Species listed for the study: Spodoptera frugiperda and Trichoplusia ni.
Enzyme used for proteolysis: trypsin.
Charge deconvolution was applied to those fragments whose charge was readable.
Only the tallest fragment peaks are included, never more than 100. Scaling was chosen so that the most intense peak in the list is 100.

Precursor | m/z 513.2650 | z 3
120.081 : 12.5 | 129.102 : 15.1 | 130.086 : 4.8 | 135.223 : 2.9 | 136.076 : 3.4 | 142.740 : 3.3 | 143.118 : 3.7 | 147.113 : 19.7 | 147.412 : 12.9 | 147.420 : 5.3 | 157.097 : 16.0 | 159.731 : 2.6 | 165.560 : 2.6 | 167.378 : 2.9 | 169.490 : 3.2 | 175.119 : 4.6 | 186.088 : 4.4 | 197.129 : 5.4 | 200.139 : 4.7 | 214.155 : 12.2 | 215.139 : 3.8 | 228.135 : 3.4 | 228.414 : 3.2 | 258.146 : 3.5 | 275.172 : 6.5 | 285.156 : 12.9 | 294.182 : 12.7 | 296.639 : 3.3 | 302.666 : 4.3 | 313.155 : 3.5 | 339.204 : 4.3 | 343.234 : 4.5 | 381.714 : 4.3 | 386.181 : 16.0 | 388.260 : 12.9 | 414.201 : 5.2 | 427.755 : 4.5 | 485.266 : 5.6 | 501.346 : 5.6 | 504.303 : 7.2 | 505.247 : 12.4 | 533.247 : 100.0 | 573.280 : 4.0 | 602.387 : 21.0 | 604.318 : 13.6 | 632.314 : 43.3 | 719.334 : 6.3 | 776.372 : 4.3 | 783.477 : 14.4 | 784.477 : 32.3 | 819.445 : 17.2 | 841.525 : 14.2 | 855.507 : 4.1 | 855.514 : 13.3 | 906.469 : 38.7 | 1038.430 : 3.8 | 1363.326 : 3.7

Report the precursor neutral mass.
1536.773 Da, from (m/z − 1.00728) × 3.

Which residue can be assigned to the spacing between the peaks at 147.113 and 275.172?
A difference of 128.059 is observed; it matches glutamine (Q), residue mass 128.059.

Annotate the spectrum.
mz,ion
120.08,imm. F
129.10,y1-H2O+
130.09,y1-NH3+
147.11,y1+
197.13,int TL-H2O
215.14,int TL
258.15,y2-NH3+
275.17,y2+
381.71,y6++
386.18,b3+
388.26,y3+
501.35,y4+
533.25,b4+
602.39,y5+
604.32,a5+
632.31,b5+
719.33,b6+
776.37,b7+
819.45,y7+
906.47,y8+

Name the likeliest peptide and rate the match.
NRDFVSGC[+57.0215]TLLQK
ID confidence: almost certain, 99%
Competing matches: -

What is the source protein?
CCR4-NOT transcription complex subunit 1 (LOC113504324, A0A7E5WNX7, Trichoplusia ni), residues 1657 to 1669.

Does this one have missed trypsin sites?
1, after R2.

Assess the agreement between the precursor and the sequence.
+0.8 ppm, based on a calculated m/z of 513.2646.